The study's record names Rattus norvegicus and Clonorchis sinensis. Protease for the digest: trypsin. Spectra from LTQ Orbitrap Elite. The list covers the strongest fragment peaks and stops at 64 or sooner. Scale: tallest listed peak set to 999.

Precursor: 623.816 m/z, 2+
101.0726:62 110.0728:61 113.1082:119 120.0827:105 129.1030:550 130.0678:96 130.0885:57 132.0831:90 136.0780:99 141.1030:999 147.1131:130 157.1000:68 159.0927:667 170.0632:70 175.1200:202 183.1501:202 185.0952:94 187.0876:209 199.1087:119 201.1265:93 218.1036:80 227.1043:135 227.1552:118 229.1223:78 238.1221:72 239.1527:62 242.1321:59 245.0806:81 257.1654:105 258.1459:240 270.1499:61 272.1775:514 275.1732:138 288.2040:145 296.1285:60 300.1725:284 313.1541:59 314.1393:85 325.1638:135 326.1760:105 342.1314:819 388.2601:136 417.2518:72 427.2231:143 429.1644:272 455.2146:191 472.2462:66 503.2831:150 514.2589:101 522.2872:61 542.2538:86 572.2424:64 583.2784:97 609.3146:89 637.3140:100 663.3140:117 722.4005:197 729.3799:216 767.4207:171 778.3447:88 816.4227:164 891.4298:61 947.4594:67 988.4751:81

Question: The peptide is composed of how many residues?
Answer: The peptide has 10 residues.

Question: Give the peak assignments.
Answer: y1 +K = 147.1131, y2 +Q = 275.1732, y3 +L = 388.2601, y4 +D = 503.2831, y6 +PE = 729.3799, y7 +S = 816.4227, y8 +M = 947.4594, b2 +IW = 300.1725, y1-H2O = 129.1030, y1-NH3 = 130.0885, y2-NH3 = 258.1459, a2 = 272.1775, internal SPE-H2O = 296.1285, internal SPE = 314.1393, internal PED = 342.1314, internal SPED = 429.1644, internal PEDL = 455.2146, internal PEDLQ = 583.2784, imm Q = 101.0726, imm W = 159.0927

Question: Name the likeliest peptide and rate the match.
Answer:
#1 IWMSPEDLQK, very strong

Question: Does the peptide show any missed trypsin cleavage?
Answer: The peptide contains none.